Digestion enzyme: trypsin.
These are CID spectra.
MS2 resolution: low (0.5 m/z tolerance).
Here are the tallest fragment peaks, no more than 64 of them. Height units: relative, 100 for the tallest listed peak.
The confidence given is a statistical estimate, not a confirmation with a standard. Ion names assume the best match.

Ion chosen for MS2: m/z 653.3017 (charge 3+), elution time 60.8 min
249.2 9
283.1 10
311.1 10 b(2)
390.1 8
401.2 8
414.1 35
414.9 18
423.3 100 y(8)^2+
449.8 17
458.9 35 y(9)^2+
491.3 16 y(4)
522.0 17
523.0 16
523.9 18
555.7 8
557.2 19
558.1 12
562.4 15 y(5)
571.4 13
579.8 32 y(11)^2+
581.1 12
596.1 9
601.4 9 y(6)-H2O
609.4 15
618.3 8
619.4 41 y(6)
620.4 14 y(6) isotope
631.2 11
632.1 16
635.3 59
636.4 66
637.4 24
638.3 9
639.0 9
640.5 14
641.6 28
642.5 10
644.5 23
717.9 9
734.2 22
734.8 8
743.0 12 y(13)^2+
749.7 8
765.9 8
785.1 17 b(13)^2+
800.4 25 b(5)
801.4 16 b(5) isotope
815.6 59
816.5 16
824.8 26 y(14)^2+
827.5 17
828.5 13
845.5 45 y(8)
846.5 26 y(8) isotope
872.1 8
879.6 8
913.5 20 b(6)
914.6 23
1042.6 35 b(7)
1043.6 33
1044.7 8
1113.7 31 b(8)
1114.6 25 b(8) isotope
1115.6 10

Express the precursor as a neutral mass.
It comes to 1956.883 Da, via (m/z − 1.00728) × 3.

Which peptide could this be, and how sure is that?
YFYYYIEAPEGATNTR
Confidence: confident, 99%

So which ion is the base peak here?
At m/z 423.3: y(8)^2+, corresponding to the last 8 residues (PEGATNTR), charge 2+.